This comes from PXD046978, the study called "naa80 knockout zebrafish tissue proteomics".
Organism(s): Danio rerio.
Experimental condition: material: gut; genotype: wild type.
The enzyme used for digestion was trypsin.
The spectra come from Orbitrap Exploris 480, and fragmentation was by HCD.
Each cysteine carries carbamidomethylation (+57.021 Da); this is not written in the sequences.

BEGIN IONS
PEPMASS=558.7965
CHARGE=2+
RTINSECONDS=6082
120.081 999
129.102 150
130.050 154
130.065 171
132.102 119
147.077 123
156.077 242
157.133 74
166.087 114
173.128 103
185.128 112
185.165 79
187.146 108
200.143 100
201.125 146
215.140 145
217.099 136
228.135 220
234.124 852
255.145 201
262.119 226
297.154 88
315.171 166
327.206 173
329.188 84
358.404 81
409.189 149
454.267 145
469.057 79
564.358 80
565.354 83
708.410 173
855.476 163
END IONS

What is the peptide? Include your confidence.
NFFSGPIVVH (99%)

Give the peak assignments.
120.081 -> imm. F; 234.124 -> a2; 156.077 -> y1; 262.119 -> b2; 255.145 -> y2; 708.410 -> y7; 855.476 -> y8; 409.189 -> b3; 564.358 -> y5

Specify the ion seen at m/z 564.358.
The peak at m/z 564.358 comes from y5, that is, the last 5 residues (PIVVH), charge 1+.

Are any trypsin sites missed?
It has none.

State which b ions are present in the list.
b2 and b3.

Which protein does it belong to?
Receptor-type tyrosine-protein phosphatase C isoform X1 (ptprc, A0AC58II58), residues 1060 to 1069.